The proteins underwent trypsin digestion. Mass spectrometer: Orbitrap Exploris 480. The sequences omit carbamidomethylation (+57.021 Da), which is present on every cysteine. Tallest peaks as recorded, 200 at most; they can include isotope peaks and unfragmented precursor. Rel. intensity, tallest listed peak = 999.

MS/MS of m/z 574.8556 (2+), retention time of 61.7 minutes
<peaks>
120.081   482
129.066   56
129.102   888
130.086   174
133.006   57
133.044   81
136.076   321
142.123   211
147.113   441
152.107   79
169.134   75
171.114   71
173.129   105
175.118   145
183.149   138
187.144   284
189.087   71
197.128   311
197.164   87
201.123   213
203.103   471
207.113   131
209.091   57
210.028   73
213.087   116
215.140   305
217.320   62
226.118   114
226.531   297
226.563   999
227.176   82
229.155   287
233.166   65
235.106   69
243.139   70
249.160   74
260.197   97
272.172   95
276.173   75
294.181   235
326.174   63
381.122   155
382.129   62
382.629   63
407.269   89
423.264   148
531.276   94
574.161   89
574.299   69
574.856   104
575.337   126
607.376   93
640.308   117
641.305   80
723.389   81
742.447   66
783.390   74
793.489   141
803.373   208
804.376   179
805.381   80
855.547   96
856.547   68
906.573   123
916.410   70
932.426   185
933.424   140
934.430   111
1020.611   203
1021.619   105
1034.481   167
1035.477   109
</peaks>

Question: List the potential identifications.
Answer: KNLSVSILFK - 0.99

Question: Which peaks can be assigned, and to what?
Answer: immonium F 120.081, y1-H2O 129.102, y1-NH3 130.086, y1 147.113, b2-NH3 226.118, y2-H2O 276.173, y2 294.181, y3 407.269, precursor 2+ 574.856, y5 607.376, b7 742.447, y7 793.489, b8 855.547, b8 isotope 856.547, y8 906.573, y9 1020.611, y9 isotope 1021.619